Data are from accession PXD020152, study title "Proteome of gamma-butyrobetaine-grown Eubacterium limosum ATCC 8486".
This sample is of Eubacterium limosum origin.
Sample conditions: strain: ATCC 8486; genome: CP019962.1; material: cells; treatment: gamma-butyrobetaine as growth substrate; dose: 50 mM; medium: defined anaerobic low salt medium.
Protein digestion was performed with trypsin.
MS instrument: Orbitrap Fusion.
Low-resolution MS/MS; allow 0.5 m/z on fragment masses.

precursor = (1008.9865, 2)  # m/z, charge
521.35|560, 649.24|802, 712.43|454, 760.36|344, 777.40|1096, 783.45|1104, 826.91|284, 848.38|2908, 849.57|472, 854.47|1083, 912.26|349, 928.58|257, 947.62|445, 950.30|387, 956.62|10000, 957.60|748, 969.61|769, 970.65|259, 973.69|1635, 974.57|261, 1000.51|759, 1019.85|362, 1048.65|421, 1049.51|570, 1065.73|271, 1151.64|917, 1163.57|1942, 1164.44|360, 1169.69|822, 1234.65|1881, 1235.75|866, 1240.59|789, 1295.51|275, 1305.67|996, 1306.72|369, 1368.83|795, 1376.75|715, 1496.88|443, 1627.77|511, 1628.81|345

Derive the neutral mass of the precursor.
2015.958 Da [(m/z − 1.00728) × 2].

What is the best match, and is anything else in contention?
AGIAAEQAAADSIAQQMGGEK
Est. probability: 99%
Other contenders: none found

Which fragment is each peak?
y8 (848.38) | y11 (1163.57) | y12 (1234.65) | y20++ (973.69) | b9 (783.45) | y7 (777.40) | b10 (854.47) | y13 (1305.67) | b13-H2O (1151.64) | y12 isotope (1235.75) | b13 (1169.69) | y6 (649.24) | b15 (1368.83) | b14 (1240.59) | b11 (969.61) | y14 (1376.75) | y5 (521.35) | b17 (1627.77) | y8 isotope (849.57) | b8 (712.43) | b16 (1496.88) | y10 (1048.65) | y13 isotope (1306.72) | y11 isotope (1164.44) | b17 isotope (1628.81) | y7-NH3 (760.36) | b11 isotope (970.65)

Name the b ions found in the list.
b8, b9, b10, b11, b13, b14, b15, b16 and b17.